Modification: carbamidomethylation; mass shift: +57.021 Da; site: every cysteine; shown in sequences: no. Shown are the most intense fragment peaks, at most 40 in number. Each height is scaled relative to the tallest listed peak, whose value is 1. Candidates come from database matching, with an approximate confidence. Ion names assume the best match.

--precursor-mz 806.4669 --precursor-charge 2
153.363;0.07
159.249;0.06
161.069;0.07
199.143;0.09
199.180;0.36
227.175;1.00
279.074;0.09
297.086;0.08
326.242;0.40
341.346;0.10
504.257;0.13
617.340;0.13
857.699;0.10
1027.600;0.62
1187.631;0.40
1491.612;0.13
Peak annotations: y4 (504.257) | y5 (617.340) | y9 (1027.600) | y10 (1187.631) | b2 (227.175) | b3 (326.242) | a2 (199.180) | internal VV (199.143)
Best match: ILVVCPVTLIGNWK
Estimated confidence: very likely, 90%
Mass error: -1.6 ppm | Bonds covered: 6 of 13 | Organism: Saccharomyces cerevisiae | Neutral mass: 1610.919 Da

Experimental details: Sample from Saccharomyces cerevisiae. Sample conditions: strain: S288c (ATCC 204508); material: tryptic digest of whole cells with spiked-in protein digests; spike-in mixture: sample 1. Enzyme used for proteolysis: trypsin. Mass spectrometer: Q Exactive. Fragmentation method: HCD.